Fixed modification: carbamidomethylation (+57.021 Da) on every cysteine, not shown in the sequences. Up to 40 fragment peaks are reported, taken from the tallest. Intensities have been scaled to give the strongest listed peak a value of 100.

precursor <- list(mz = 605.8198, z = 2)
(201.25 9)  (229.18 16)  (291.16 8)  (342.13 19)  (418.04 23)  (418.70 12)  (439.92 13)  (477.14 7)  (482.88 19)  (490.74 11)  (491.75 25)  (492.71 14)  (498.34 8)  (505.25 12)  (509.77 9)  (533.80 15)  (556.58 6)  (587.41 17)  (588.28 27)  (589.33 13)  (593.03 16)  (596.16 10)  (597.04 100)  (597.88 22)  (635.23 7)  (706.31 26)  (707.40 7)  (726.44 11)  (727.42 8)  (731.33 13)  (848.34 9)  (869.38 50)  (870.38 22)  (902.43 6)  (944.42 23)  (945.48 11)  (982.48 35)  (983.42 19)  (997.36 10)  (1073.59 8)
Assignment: DIIYTQSVGSK
Posterior probability: 0.99
Next best: none close
Formula: C53H87N13O19; Calculated monoisotopic mass: 1209.6241 Da; Error: +0.8 ppm; Explained intensity: 56%; Backbone bonds with an ion: 4 of 10; Precursor neutral mass: 1209.625 Da
Fragment annotation: 597.04 = parent-H2O 2+, 869.38 = y8, 982.48 = y9, 588.28 = b5-H2O or y6-NH3, 706.31 = y7, 491.75 = y9 2+, 870.38 = y8 13C, 482.88 = y9-H2O 2+, 983.42 = y9 13C, 342.13 = b3, 229.18 = b2, 505.25 = b4, 291.16 = y3, 707.40 = y7 13C, 902.43 = b8-H2O

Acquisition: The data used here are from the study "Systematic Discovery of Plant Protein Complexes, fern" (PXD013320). Organism: Ceratopteris richardii. The sample: run type: fraction series; material: frond extract; extract: native extract, size exclusion chromatography. Enzyme used for proteolysis: trypsin. Mass spectrometer: Orbitrap Fusion. Low-resolution MS/MS; allow 0.5 m/z on fragment masses.